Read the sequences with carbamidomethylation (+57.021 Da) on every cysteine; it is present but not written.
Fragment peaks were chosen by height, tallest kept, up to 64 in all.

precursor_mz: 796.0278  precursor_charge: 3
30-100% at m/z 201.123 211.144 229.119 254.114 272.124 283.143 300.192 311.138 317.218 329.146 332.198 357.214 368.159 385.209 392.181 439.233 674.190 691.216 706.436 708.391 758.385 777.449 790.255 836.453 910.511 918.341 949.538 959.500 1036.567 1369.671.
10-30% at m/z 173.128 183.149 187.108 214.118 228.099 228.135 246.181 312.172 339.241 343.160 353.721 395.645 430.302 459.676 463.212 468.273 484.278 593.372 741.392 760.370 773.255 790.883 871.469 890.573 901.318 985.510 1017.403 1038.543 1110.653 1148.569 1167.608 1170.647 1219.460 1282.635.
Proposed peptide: WNCDDVQVSDMSLQDYIAVK
Certainty: near certain
Elemental formula: C102H156N26O36S2
Calculated mass: 2385.0617 Da
Share of listed intensity explained: 37%
Protein: Small ribosomal subunit protein uS7 domain-containing protein (PSYICH_LOCUS1263, A0A9P0CBT7)
Protein positions: 31-50
Observed mass: 2385.062 Da
Ion assignments:
1036.567,y9
836.453,y7
918.341,b7
691.216,b5
300.192,y3-NH3
317.218,y3
708.391,y6
949.538,y8
1369.671,y12
392.181,internal DYI
674.190,b5-NH3
1167.608,y10
593.372,y5
246.181,y2
1282.635,y11
430.302,y4
773.255,b6-NH3
901.318,b7-NH3
1017.403,b8
343.160,internal DVQ
1219.460,b10

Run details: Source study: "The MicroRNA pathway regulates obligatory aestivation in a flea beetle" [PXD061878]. The sample was prepared from Psylliodes chrysocephalus. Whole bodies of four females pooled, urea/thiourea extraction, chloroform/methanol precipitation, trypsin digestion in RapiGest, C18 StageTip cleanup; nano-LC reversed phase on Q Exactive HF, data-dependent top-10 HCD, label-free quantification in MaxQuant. The sample: material: whole body, adult females (pool of 4). Protease: trypsin. Fragmentation by HCD.